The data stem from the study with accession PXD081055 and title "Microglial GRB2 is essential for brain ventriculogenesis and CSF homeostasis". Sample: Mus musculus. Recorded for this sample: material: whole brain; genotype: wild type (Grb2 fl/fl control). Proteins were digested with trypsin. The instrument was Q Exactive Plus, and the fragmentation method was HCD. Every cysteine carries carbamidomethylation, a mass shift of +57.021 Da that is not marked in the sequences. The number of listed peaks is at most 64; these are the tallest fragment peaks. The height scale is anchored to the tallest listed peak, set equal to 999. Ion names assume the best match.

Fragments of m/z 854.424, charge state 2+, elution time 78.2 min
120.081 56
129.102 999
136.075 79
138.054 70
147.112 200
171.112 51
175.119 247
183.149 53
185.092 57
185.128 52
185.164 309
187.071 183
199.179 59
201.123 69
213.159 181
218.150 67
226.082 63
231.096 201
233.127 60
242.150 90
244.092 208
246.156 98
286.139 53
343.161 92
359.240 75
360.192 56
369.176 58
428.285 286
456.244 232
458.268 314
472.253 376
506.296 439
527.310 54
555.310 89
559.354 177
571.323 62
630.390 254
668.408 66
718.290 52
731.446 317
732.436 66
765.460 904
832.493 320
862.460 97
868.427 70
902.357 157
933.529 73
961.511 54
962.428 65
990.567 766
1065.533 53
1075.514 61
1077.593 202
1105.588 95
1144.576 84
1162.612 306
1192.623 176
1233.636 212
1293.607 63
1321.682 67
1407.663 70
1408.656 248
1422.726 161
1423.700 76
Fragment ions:
175.119  y1
458.268  y4
668.408  y6
765.460  y7
990.567  y9
1077.593  y10
1192.623  y11
1321.682  y12
1422.726  y13
187.071  b2
286.139  b3
718.290  b7
369.176  b4-H2O
Potential peptides:
* DAVTEDSPQPPLPSVR - probable, 90%
Mods: none; Share of listed intensity explained: 30%; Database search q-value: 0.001; Observed mass: 1706.833 Da; Order not fixed by the main ion series: D1-A2, P8-Q9, P11-L12, P13-V15